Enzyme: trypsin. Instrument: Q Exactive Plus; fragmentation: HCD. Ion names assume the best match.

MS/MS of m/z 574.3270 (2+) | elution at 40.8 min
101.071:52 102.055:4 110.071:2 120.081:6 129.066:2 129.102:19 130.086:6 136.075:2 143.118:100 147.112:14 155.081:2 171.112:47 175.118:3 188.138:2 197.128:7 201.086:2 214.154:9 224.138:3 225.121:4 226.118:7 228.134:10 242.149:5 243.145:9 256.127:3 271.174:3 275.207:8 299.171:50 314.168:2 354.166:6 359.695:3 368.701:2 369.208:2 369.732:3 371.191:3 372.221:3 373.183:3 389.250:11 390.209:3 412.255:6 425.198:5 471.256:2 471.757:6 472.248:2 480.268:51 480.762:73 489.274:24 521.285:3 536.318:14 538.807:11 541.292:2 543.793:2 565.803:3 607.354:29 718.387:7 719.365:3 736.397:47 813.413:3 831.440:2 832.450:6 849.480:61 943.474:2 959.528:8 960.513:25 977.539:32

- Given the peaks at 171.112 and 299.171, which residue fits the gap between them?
  That is a gap of 128.059, so it matches glutamine (Q) (residue mass 128.059).

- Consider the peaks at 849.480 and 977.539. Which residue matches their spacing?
  The residue mass of glutamine (Q) is 128.059, which matches the gap of 128.059.

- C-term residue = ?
  Lysine (K).

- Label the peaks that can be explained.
  imm. Q (101.07) | imm. E (102.06) | imm. F (120.08) | y1-H2O (129.10) | y1-NH3 (130.09) | a2 (143.12) | y1 (147.11) | b2 (171.11) | int EA (201.09) | int QL-CO (214.15) | int VQ (228.13) | int QL (242.15) | int NK (243.15) | a3 (271.17) | y2 (275.21) | b3 (299.17) | int LEA (314.17) | y6-H2O++ (359.70) | y6++ (368.70) | int QLE (371.19) | y3-NH3 (372.22) | y3 (389.25) | int FNK (390.21) | b4 (412.26) | y8-H2O++ (480.27) | y8-NH3++ (480.76) | y8++ (489.27) | y4 (536.32) | y9++ (538.81) | b5 (541.29) | y5 (607.35) | y6-H2O (718.39) | y6-NH3 (719.37) | y6 (736.40) | y7-NH3 (832.45) | y7 (849.48) | y8-H2O (959.53) | y8-NH3 (960.51) | y8 (977.54)

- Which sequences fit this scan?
  AVQLEAFNKK 0.99

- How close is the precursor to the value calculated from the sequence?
  m/z calculated: 574.3271. Resulting error: -0.2 ppm.

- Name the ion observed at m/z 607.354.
  Ion: y5. m/z: 607.354. Corresponds to the last 5 residues (AFNKK), charge 1+.